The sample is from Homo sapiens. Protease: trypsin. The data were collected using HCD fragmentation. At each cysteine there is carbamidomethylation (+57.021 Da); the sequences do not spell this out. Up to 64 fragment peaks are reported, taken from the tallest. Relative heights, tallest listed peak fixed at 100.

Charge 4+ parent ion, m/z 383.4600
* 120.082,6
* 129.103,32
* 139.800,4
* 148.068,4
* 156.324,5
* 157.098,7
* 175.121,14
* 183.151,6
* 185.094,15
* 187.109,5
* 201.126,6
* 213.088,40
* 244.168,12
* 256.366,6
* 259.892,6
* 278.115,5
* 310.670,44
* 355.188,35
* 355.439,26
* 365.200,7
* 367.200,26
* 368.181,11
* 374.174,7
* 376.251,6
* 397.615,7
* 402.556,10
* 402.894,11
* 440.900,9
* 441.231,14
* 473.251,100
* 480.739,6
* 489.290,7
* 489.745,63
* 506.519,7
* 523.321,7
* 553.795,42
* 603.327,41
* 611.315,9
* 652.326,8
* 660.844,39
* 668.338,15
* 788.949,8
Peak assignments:
175.121	y1
489.290	y4
310.670	y5^2
368.181	y6^2
489.745	y8^2
553.795	y9^2
603.327	y10^2
402.556	y10^3
660.844	y11^2
440.900	y11^3
473.251	y12^3
355.188	y12^4
480.739	y8-H2O^2
652.326	y11-NH3^2
183.151	a2
185.094	internal-PD-CO
213.088	internal-PD
355.439	y12^4 isotope
402.894	y10^3 isotope
441.231	y11^3 isotope
What it could be: {"LPDVKKDDMSARR": "very high"}
PTMs: none; Elemental formula: C63H111N21O21S; Matched intensity: 73%; Cleavages seen: 9 of 12; Source protein: LIM and calponin homology domains-containing protein 1 (LIMCH1, Q9UPQ0); Protein positions: 242-254; Organism: Homo sapiens; Neutral mass: 1529.811 Da